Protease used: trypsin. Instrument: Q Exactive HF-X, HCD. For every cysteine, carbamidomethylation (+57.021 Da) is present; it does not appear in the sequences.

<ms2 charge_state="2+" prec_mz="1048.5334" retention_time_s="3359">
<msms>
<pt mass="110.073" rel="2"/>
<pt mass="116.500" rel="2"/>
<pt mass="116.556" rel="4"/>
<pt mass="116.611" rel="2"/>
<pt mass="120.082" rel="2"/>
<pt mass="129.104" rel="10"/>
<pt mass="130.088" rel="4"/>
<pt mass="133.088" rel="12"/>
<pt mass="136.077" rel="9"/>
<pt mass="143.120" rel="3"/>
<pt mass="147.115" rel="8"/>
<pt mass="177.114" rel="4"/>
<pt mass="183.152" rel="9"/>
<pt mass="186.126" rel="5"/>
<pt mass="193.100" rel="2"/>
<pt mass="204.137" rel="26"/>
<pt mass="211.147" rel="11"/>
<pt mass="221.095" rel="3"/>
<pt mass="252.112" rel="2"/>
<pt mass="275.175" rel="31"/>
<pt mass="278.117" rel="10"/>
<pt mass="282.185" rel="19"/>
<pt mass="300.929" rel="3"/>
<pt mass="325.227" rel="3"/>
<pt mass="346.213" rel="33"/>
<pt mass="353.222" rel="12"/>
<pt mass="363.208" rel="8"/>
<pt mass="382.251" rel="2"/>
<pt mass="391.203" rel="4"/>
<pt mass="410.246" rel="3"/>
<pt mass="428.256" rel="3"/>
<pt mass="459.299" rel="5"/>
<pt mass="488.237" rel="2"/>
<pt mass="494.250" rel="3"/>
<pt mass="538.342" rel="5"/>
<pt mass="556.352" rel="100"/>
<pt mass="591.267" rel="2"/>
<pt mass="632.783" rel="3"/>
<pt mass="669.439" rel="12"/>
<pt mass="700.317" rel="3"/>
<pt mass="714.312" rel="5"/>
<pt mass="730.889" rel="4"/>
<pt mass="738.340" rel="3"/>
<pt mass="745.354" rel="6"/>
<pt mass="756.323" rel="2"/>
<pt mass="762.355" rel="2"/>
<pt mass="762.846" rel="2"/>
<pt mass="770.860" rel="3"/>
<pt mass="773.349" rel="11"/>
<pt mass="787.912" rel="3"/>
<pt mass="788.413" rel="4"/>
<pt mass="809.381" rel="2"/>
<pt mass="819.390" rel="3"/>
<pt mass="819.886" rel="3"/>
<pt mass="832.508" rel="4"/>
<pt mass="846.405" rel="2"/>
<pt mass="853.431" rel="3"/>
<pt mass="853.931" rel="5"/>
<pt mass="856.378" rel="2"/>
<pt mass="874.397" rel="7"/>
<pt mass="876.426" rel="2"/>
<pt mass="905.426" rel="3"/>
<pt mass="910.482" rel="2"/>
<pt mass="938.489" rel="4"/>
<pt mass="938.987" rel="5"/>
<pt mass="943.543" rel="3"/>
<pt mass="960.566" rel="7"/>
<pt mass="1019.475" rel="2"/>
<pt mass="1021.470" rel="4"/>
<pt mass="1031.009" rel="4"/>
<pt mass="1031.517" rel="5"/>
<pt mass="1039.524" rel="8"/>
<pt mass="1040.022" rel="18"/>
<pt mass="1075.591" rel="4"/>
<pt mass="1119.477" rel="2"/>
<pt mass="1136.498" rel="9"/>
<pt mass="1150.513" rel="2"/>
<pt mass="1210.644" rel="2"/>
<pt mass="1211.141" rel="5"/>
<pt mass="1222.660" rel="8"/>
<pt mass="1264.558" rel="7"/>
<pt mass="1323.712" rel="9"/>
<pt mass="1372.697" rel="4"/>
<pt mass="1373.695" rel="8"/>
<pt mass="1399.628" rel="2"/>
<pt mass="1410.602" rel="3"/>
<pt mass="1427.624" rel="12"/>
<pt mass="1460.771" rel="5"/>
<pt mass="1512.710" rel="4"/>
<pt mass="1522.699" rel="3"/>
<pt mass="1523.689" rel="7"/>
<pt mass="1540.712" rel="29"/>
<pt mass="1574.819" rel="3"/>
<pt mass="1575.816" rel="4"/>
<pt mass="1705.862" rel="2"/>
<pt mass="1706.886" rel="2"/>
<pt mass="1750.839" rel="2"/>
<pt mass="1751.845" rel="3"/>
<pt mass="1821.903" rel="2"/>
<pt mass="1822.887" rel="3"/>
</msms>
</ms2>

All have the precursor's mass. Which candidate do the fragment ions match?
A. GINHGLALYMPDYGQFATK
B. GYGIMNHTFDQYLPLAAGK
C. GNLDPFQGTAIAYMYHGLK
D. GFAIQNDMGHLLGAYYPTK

Choice B, GYGIMNHTFDQYLPLAAGK.

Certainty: 0.99
Ion assignments:
147.12,y1 +K
204.14,y2 +G
275.18,y3 +A
346.21,y4 +A
459.30,y5 +L
556.35,y6 +P
669.44,y7 +L
832.51,y8 +Y
960.57,y9 +Q
1075.59,y10 +D
1222.66,y11 +F
1323.71,y12 +T
1460.77,y13 +H
730.89,y13++
1574.82,y14 +N
787.91,y14++
1705.86,y15 +M
853.43,y15++
938.49,y17++ +GI
221.10,b2 +GY
278.12,b3 +G
391.20,b4 +I
773.35,b7 +MNH
874.40,b8 +T
1021.47,b9 +F
1136.50,b10 +D
1264.56,b11 +Q
632.78,b11++
1427.62,b12 +Y
714.31,b12++
1540.71,b13 +L
770.86,b13++
819.39,b14++ +P
1750.84,b15 +L
1821.90,b16 +A
129.10,y1-H2O
130.09,y1-NH3
186.13,y2-H2O
943.54,y9-NH3
756.32,b7-NH3
1119.48,b10-NH3
1410.60,b12-NH3
1522.70,b13-H2O
1523.69,b13-NH3
193.10,a2
363.21,a4
745.35,a7
846.41,a8
1399.63,a12
1512.71,a13
1039.52,prec-H2O++
1040.02,prec-NH3++
183.15,int(LP-CO)
211.15,int(LP)
252.11,int(NH)
282.19,int(PLA)
353.22,int(PLAA)
410.25,int(PLAAG)
110.07,Imm-H
120.08,Imm-F
136.08,Imm-Y
788.41,y14++ isotope
819.89,b14++ isotope
853.93,y15++ isotope
938.99,y17++ isotope
1575.82,y14 isotope
1751.85,b15 isotope